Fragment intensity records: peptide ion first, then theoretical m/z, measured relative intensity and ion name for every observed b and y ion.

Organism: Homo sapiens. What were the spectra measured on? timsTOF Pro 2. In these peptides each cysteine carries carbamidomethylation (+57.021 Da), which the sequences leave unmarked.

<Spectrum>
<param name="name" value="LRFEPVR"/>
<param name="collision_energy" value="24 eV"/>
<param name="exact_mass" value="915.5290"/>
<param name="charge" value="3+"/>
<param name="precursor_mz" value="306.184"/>
<peaks>
  <Peak mz="270.192" intensity="75" assignment="b(2)"/>
  <Peak mz="274.187" intensity="18" assignment="y(2)"/>
  <Peak mz="371.240" intensity="100" assignment="y(3)"/>
  <Peak mz="402.230" intensity="33" assignment="y(6)++"/>
  <Peak mz="417.261" intensity="20" assignment="b(3)"/>
  <Peak mz="500.283" intensity="32" assignment="y(4)"/>
  <Peak mz="546.303" intensity="33" assignment="b(4)"/>
  <Peak mz="647.351" intensity="37" assignment="y(5)"/>
</peaks>
</Spectrum>

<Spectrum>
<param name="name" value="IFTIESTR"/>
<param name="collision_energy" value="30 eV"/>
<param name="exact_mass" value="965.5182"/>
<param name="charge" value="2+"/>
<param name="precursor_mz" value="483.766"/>
<peaks>
  <Peak mz="175.119" intensity="2" assignment="y(1)"/>
  <Peak mz="261.160" intensity="18" assignment="b(2)"/>
  <Peak mz="276.167" intensity="34" assignment="y(2)"/>
  <Peak mz="362.207" intensity="31" assignment="b(3)"/>
  <Peak mz="363.199" intensity="22" assignment="y(3)"/>
  <Peak mz="492.241" intensity="57" assignment="y(4)"/>
  <Peak mz="605.325" intensity="77" assignment="y(5)"/>
  <Peak mz="691.366" intensity="17" assignment="b(6)"/>
  <Peak mz="706.373" intensity="100" assignment="y(6)"/>
  <Peak mz="853.441" intensity="31" assignment="y(7)"/>
</peaks>
</Spectrum>

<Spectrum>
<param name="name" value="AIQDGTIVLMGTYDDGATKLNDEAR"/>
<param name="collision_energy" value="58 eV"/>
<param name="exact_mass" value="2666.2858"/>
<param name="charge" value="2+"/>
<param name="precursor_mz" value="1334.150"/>
<peaks>
  <Peak mz="375.199" intensity="65" assignment="y(3)"/>
  <Peak mz="586.283" intensity="44" assignment="b(6)"/>
  <Peak mz="604.269" intensity="61" assignment="y(5)"/>
  <Peak mz="717.353" intensity="65" assignment="y(6)"/>
  <Peak mz="798.436" intensity="100" assignment="b(8)"/>
  <Peak mz="845.448" intensity="7" assignment="y(7)"/>
  <Peak mz="911.520" intensity="65" assignment="b(9)"/>
  <Peak mz="1017.532" intensity="7" assignment="y(9)"/>
  <Peak mz="1042.560" intensity="33" assignment="b(10)"/>
  <Peak mz="1074.554" intensity="46" assignment="y(10)"/>
  <Peak mz="1099.582" intensity="47" assignment="b(11)"/>
  <Peak mz="1189.581" intensity="49" assignment="y(11)"/>
  <Peak mz="1467.671" intensity="35" assignment="y(13)"/>
  <Peak mz="1593.746" intensity="63" assignment="b(15)"/>
</peaks>
</Spectrum>

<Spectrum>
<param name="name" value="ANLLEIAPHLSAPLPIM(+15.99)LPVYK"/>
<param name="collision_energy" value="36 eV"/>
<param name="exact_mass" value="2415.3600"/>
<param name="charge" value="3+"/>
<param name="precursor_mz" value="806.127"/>
<peaks>
  <Peak mz="299.171" intensity="53" assignment="b(3)"/>
  <Peak mz="310.176" intensity="20" assignment="y(2)"/>
  <Peak mz="409.245" intensity="60" assignment="y(3)"/>
  <Peak mz="412.255" intensity="43" assignment="b(4)"/>
  <Peak mz="488.780" intensity="65" assignment="y(8)++"/>
  <Peak mz="506.297" intensity="70" assignment="y(4)"/>
  <Peak mz="541.298" intensity="56" assignment="b(5)"/>
  <Peak mz="580.327" intensity="75" assignment="b(11)++"/>
  <Peak mz="593.849" intensity="100" assignment="y(10)++"/>
  <Peak mz="615.846" intensity="66" assignment="b(12)++"/>
  <Peak mz="619.381" intensity="43" assignment="y(5)"/>
  <Peak mz="629.367" intensity="79" assignment="y(11)++"/>
  <Peak mz="654.382" intensity="77" assignment="b(6)"/>
  <Peak mz="664.372" intensity="69" assignment="b(13)++"/>
  <Peak mz="720.914" intensity="42" assignment="b(14)++"/>
  <Peak mz="725.419" intensity="65" assignment="b(7)"/>
  <Peak mz="729.425" intensity="36" assignment="y(13)++"/>
  <Peak mz="766.417" intensity="29" assignment="y(6)"/>
  <Peak mz="797.955" intensity="38" assignment="y(14)++"/>
  <Peak mz="846.481" intensity="59" assignment="y(15)++"/>
  <Peak mz="879.501" intensity="14" assignment="y(7)"/>
  <Peak mz="882.000" intensity="54" assignment="y(16)++"/>
  <Peak mz="938.542" intensity="49" assignment="y(17)++"/>
  <Peak mz="976.554" intensity="49" assignment="y(8)"/>
  <Peak mz="1003.063" intensity="54" assignment="y(18)++"/>
  <Peak mz="1004.569" intensity="20" assignment="b(19)++"/>
  <Peak mz="1059.605" intensity="42" assignment="y(19)++"/>
  <Peak mz="1089.638" intensity="30" assignment="y(9)"/>
  <Peak mz="1116.147" intensity="48" assignment="y(20)++"/>
  <Peak mz="1159.647" intensity="37" assignment="b(11)"/>
  <Peak mz="1186.690" intensity="49" assignment="y(10)"/>
  <Peak mz="1230.684" intensity="33" assignment="b(12)"/>
  <Peak mz="1257.728" intensity="41" assignment="y(11)"/>
  <Peak mz="1327.737" intensity="29" assignment="b(13)"/>
  <Peak mz="1440.821" intensity="46" assignment="b(14)"/>
</peaks>
</Spectrum>

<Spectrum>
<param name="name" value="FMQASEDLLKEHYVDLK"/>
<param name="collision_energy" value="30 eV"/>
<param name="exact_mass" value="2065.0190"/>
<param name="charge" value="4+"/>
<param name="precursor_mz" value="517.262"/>
<peaks>
  <Peak mz="260.197" intensity="100" assignment="y(2)"/>
  <Peak mz="279.116" intensity="4" assignment="b(2)"/>
  <Peak mz="375.224" intensity="24" assignment="y(3)"/>
  <Peak mz="474.292" intensity="35" assignment="y(4)"/>
  <Peak mz="516.280" intensity="53" assignment="y(8)++"/>
  <Peak mz="572.822" intensity="84" assignment="y(9)++"/>
  <Peak mz="637.356" intensity="26" assignment="y(5)"/>
  <Peak mz="751.398" intensity="31" assignment="y(12)++"/>
  <Peak mz="774.414" intensity="14" assignment="y(6)"/>
  <Peak mz="794.914" intensity="28" assignment="y(13)++"/>
  <Peak mz="830.433" intensity="26" assignment="y(14)++"/>
  <Peak mz="1031.552" intensity="38" assignment="y(8)"/>
</peaks>
</Spectrum>

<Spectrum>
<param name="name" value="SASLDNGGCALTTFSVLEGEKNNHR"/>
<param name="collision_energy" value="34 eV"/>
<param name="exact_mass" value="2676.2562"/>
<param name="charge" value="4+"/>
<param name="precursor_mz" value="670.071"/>
<peaks>
  <Peak mz="492.236" intensity="98" assignment="y(8)++"/>
  <Peak mz="540.264" intensity="36" assignment="y(4)"/>
  <Peak mz="641.829" intensity="36" assignment="y(11)++"/>
  <Peak mz="668.359" intensity="25" assignment="y(5)"/>
  <Peak mz="715.363" intensity="100" assignment="y(12)++"/>
  <Peak mz="765.887" intensity="17" assignment="y(13)++"/>
  <Peak mz="816.410" intensity="34" assignment="y(14)++"/>
  <Peak mz="854.423" intensity="37" assignment="y(7)"/>
  <Peak mz="862.336" intensity="24" assignment="b(9)"/>
  <Peak mz="908.471" intensity="46" assignment="y(16)++"/>
  <Peak mz="933.373" intensity="33" assignment="b(10)"/>
  <Peak mz="983.465" intensity="30" assignment="y(8)"/>
  <Peak mz="988.486" intensity="31" assignment="y(17)++"/>
  <Peak mz="1045.508" intensity="35" assignment="y(19)++"/>
  <Peak mz="1096.549" intensity="8" assignment="y(9)"/>
  <Peak mz="1102.529" intensity="40" assignment="y(20)++"/>
  <Peak mz="1147.505" intensity="19" assignment="b(12)"/>
  <Peak mz="1160.043" intensity="42" assignment="y(21)++"/>
</peaks>
</Spectrum>

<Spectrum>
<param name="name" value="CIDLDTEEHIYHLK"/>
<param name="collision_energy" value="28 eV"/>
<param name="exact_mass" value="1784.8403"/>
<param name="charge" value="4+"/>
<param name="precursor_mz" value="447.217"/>
<peaks>
  <Peak mz="260.197" intensity="40" assignment="y(2)"/>
  <Peak mz="389.149" intensity="100" assignment="b(3)"/>
  <Peak mz="397.256" intensity="39" assignment="y(3)"/>
  <Peak mz="405.735" intensity="58" assignment="y(6)++"/>
  <Peak mz="502.233" intensity="25" assignment="b(4)"/>
  <Peak mz="534.777" intensity="35" assignment="y(8)++"/>
  <Peak mz="560.319" intensity="67" assignment="y(4)"/>
  <Peak mz="585.301" intensity="55" assignment="y(9)++"/>
  <Peak mz="617.260" intensity="30" assignment="b(5)"/>
  <Peak mz="642.815" intensity="35" assignment="y(10)++"/>
  <Peak mz="673.403" intensity="53" assignment="y(5)"/>
  <Peak mz="810.462" intensity="28" assignment="y(6)"/>
  <Peak mz="939.505" intensity="15" assignment="y(7)"/>
</peaks>
</Spectrum>

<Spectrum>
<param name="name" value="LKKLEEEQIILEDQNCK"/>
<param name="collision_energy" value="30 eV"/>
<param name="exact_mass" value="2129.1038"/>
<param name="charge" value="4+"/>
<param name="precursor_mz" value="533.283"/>
<peaks>
  <Peak mz="499.779" intensity="13" assignment="b(8)++"/>
  <Peak mz="793.315" intensity="100" assignment="y(6)"/>
  <Peak mz="906.399" intensity="16" assignment="y(7)"/>
  <Peak mz="998.552" intensity="81" assignment="b(8)"/>
  <Peak mz="1111.636" intensity="79" assignment="b(9)"/>
</peaks>
</Spectrum>

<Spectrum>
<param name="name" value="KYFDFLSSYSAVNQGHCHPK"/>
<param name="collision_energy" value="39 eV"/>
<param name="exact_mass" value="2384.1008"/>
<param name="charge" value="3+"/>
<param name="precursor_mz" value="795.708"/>
<peaks>
  <Peak mz="489.222" intensity="67" assignment="y(8)++"/>
  <Peak mz="538.756" intensity="87" assignment="y(9)++"/>
  <Peak mz="554.261" intensity="68" assignment="b(4)"/>
  <Peak mz="574.275" intensity="17" assignment="y(10)++"/>
  <Peak mz="619.790" intensity="100" assignment="b(10)++"/>
  <Peak mz="655.309" intensity="49" assignment="b(11)++"/>
  <Peak mz="699.323" intensity="6" assignment="y(12)++"/>
  <Peak mz="701.329" intensity="41" assignment="b(5)"/>
  <Peak mz="735.336" intensity="39" assignment="y(6)"/>
  <Peak mz="786.355" intensity="79" assignment="y(14)++"/>
  <Peak mz="814.413" intensity="32" assignment="b(6)"/>
  <Peak mz="901.445" intensity="27" assignment="b(7)"/>
  <Peak mz="916.431" intensity="58" assignment="y(16)++"/>
  <Peak mz="973.944" intensity="62" assignment="y(17)++"/>
  <Peak mz="977.437" intensity="42" assignment="y(8)"/>
  <Peak mz="988.477" intensity="29" assignment="b(8)"/>
  <Peak mz="1047.479" intensity="61" assignment="y(18)++"/>
  <Peak mz="1071.479" intensity="71" assignment="b(18)++"/>
  <Peak mz="1129.010" intensity="44" assignment="y(19)++"/>
  <Peak mz="1151.541" intensity="30" assignment="b(9)"/>
</peaks>
</Spectrum>

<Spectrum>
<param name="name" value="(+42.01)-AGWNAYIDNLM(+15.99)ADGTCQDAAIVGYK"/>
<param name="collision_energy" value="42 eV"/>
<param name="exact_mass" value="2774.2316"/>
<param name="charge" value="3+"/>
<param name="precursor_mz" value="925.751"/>
<peaks>
  <Peak mz="357.156" intensity="44" assignment="b(3)"/>
  <Peak mz="367.198" intensity="20" assignment="y(3)"/>
  <Peak mz="466.266" intensity="53" assignment="y(4)"/>
  <Peak mz="471.199" intensity="66" assignment="b(4)"/>
  <Peak mz="542.236" intensity="100" assignment="b(5)"/>
  <Peak mz="562.774" intensity="19" assignment="y(10)++"/>
  <Peak mz="579.350" intensity="13" assignment="y(5)"/>
  <Peak mz="613.298" intensity="16" assignment="y(11)++"/>
  <Peak mz="641.808" intensity="16" assignment="y(12)++"/>
  <Peak mz="650.387" intensity="35" assignment="y(6)"/>
  <Peak mz="705.299" intensity="39" assignment="b(6)"/>
  <Peak mz="721.424" intensity="27" assignment="y(7)"/>
  <Peak mz="734.840" intensity="20" assignment="y(14)++"/>
  <Peak mz="808.358" intensity="34" assignment="y(15)++"/>
  <Peak mz="818.383" intensity="14" assignment="b(7)"/>
  <Peak mz="836.451" intensity="39" assignment="y(8)"/>
  <Peak mz="864.900" intensity="23" assignment="y(16)++"/>
  <Peak mz="921.922" intensity="25" assignment="y(17)++"/>
  <Peak mz="964.510" intensity="18" assignment="y(9)"/>
  <Peak mz="979.435" intensity="16" assignment="y(18)++"/>
  <Peak mz="1035.977" intensity="14" assignment="y(19)++"/>
  <Peak mz="1047.453" intensity="14" assignment="b(9)"/>
  <Peak mz="1117.509" intensity="36" assignment="y(20)++"/>
  <Peak mz="1124.541" intensity="20" assignment="y(10)"/>
  <Peak mz="1160.537" intensity="17" assignment="b(10)"/>
  <Peak mz="1210.049" intensity="18" assignment="y(22)++"/>
  <Peak mz="1225.588" intensity="12" assignment="y(11)"/>
  <Peak mz="1282.610" intensity="10" assignment="y(12)"/>
  <Peak mz="1397.637" intensity="11" assignment="y(13)"/>
  <Peak mz="1468.674" intensity="15" assignment="y(14)"/>
  <Peak mz="1615.709" intensity="11" assignment="y(15)"/>
</peaks>
</Spectrum>

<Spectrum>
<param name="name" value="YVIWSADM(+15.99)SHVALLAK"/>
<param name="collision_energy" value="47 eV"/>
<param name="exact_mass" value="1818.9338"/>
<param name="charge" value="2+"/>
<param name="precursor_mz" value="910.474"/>
<peaks>
  <Peak mz="263.139" intensity="100" assignment="b(2)"/>
  <Peak mz="376.223" intensity="67" assignment="b(3)"/>
  <Peak mz="562.302" intensity="52" assignment="b(4)"/>
  <Peak mz="614.424" intensity="33" assignment="y(6)"/>
  <Peak mz="720.372" intensity="46" assignment="b(6)"/>
  <Peak mz="751.482" intensity="46" assignment="y(7)"/>
  <Peak mz="985.550" intensity="42" assignment="y(9)"/>
  <Peak mz="1100.577" intensity="69" assignment="y(10)"/>
  <Peak mz="1171.614" intensity="50" assignment="y(11)"/>
  <Peak mz="1258.646" intensity="59" assignment="y(12)"/>
</peaks>
</Spectrum>

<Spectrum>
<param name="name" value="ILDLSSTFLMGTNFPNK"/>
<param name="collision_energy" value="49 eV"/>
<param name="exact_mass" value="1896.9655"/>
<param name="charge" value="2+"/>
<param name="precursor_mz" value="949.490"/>
<peaks>
  <Peak mz="342.202" intensity="75" assignment="b(3)"/>
  <Peak mz="358.208" intensity="58" assignment="y(3)"/>
  <Peak mz="455.286" intensity="33" assignment="b(4)"/>
  <Peak mz="505.277" intensity="46" assignment="y(4)"/>
  <Peak mz="542.318" intensity="33" assignment="b(5)"/>
  <Peak mz="619.320" intensity="38" assignment="y(5)"/>
  <Peak mz="629.350" intensity="39" assignment="b(6)"/>
  <Peak mz="720.367" intensity="13" assignment="y(6)"/>
  <Peak mz="777.389" intensity="100" assignment="y(7)"/>
  <Peak mz="877.467" intensity="19" assignment="b(8)"/>
  <Peak mz="908.429" intensity="33" assignment="y(8)"/>
  <Peak mz="1021.514" intensity="21" assignment="y(9)"/>
  <Peak mz="1121.591" intensity="5" assignment="b(10)"/>
  <Peak mz="1168.582" intensity="63" assignment="y(10)"/>
  <Peak mz="1269.630" intensity="41" assignment="y(11)"/>
  <Peak mz="1356.662" intensity="17" assignment="y(12)"/>
  <Peak mz="1443.694" intensity="11" assignment="y(13)"/>
  <Peak mz="1671.805" intensity="26" assignment="y(15)"/>
</peaks>
</Spectrum>

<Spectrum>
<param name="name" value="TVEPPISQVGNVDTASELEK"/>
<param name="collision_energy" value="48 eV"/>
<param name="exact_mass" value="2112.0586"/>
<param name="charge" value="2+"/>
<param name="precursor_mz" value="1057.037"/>
<peaks>
  <Peak mz="330.166" intensity="40" assignment="b(3)"/>
  <Peak mz="389.239" intensity="100" assignment="y(3)"/>
  <Peak mz="524.271" intensity="58" assignment="b(5)"/>
  <Peak mz="605.314" intensity="46" assignment="y(5)"/>
  <Peak mz="637.356" intensity="60" assignment="b(6)"/>
  <Peak mz="676.351" intensity="39" assignment="y(6)"/>
  <Peak mz="724.388" intensity="63" assignment="b(7)"/>
  <Peak mz="777.399" intensity="23" assignment="y(7)"/>
  <Peak mz="852.446" intensity="74" assignment="b(8)"/>
  <Peak mz="892.426" intensity="42" assignment="y(8)"/>
  <Peak mz="951.515" intensity="34" assignment="b(9)"/>
  <Peak mz="991.494" intensity="47" assignment="y(9)"/>
  <Peak mz="1008.536" intensity="47" assignment="b(10)"/>
  <Peak mz="1105.537" intensity="16" assignment="y(10)"/>
  <Peak mz="1162.559" intensity="37" assignment="y(11)"/>
  <Peak mz="1261.627" intensity="49" assignment="y(12)"/>
  <Peak mz="1389.686" intensity="69" assignment="y(13)"/>
  <Peak mz="1476.718" intensity="21" assignment="y(14)"/>
  <Peak mz="1686.854" intensity="24" assignment="y(16)"/>
</peaks>
</Spectrum>

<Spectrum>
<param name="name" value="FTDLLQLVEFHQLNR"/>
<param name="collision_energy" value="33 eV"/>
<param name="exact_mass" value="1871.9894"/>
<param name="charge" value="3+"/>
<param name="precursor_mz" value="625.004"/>
<peaks>
  <Peak mz="249.123" intensity="15" assignment="b(2)"/>
  <Peak mz="289.162" intensity="20" assignment="y(2)"/>
  <Peak mz="334.185" intensity="26" assignment="y(5)++"/>
  <Peak mz="364.150" intensity="83" assignment="b(3)"/>
  <Peak mz="402.246" intensity="25" assignment="y(3)"/>
  <Peak mz="407.720" intensity="16" assignment="y(6)++"/>
  <Peak mz="472.241" intensity="41" assignment="y(7)++"/>
  <Peak mz="477.234" intensity="14" assignment="b(4)"/>
  <Peak mz="521.775" intensity="42" assignment="y(8)++"/>
  <Peak mz="530.305" intensity="47" assignment="y(4)"/>
  <Peak mz="578.317" intensity="61" assignment="y(9)++"/>
  <Peak mz="590.318" intensity="23" assignment="b(5)"/>
  <Peak mz="642.346" intensity="45" assignment="y(10)++"/>
  <Peak mz="667.363" intensity="57" assignment="y(5)"/>
  <Peak mz="698.888" intensity="100" assignment="y(11)++"/>
  <Peak mz="718.377" intensity="22" assignment="b(6)"/>
  <Peak mz="755.430" intensity="54" assignment="y(12)++"/>
  <Peak mz="812.944" intensity="78" assignment="y(13)++"/>
  <Peak mz="814.432" intensity="100" assignment="y(6)"/>
  <Peak mz="831.461" intensity="9" assignment="b(7)"/>
  <Peak mz="863.468" intensity="83" assignment="y(14)++"/>
  <Peak mz="943.474" intensity="80" assignment="y(7)"/>
  <Peak mz="1042.543" intensity="69" assignment="y(8)"/>
  <Peak mz="1155.627" intensity="45" assignment="y(9)"/>
  <Peak mz="1283.686" intensity="13" assignment="y(10)"/>
  <Peak mz="1396.770" intensity="2" assignment="y(11)"/>
</peaks>
</Spectrum>